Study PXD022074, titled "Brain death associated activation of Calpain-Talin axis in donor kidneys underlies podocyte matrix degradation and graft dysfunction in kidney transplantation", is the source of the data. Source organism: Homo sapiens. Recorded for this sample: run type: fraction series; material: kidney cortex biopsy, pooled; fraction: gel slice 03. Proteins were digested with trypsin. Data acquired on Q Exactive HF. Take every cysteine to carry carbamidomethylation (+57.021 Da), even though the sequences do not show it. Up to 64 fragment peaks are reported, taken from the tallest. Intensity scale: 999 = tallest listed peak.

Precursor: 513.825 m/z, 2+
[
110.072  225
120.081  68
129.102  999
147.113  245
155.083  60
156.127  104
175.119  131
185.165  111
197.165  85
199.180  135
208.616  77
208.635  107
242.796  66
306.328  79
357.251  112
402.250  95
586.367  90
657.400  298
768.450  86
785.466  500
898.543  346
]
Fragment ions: 175.119 [y1] | 402.250 [y3] | 586.367 [y5] | 657.400 [y6] | 768.450 [y7-NH3] | 785.466 [y7] | 898.543 [y8]
Proposed sequence: KLQAALINR
Confidence: 99%
Chemical formula: C45H83N15O12; Cleavages seen: 6 of 8; Protein match: Golgin subfamily B member 1 (GOLGB1, Q14789); Organism: Homo sapiens; Residues the ladder does not order: A5-L6, I7-N8